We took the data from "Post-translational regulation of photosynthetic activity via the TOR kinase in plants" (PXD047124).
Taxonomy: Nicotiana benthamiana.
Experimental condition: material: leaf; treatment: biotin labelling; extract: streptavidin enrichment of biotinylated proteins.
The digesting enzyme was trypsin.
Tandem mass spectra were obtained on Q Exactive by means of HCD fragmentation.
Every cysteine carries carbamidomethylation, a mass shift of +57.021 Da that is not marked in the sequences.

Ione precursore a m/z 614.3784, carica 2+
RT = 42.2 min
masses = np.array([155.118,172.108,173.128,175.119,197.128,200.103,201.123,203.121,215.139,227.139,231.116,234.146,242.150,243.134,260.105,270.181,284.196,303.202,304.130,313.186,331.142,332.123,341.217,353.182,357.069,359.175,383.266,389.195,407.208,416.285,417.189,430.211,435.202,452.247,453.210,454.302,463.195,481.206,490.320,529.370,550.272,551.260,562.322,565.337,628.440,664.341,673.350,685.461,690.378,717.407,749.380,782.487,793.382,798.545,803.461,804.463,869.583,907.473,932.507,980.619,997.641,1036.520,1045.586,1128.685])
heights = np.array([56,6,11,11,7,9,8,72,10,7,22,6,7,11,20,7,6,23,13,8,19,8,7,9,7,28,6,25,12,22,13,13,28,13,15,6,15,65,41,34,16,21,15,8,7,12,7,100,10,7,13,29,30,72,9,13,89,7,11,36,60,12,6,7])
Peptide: VMQALGVLLGVK
Estimated confidence: 0.99
Modifications: none
Precursor mass error: +0.1 ppm
Bonds covered: 9 of 11
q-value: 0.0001
Source protein: Hsp70-Hsp90 organizing protein 2 (LOC107823196, A0A1S4CVM1)
Residues: 92-103
Neutral mass: 1226.742 Da
Residues the ladder does not order: G10-K12
Assignments:
  172.108 int QA-CO
  200.103 int QA
  203.121 a2
  231.116 b2
  242.150 int ALG
  260.105 int MQ
  270.181 int LGV
  284.196 int LLG
  303.202 y3
  313.186 int QAL
  331.142 int MQA
  341.217 int ALGV
  359.175 b3
  383.266 int LGVL
  416.285 y4
  430.211 b4
  529.370 y5
  628.440 y6
  685.461 y7
  798.545 y8
  869.583 y9
  980.619 y10-NH3
  997.641 y10
  1128.685 y11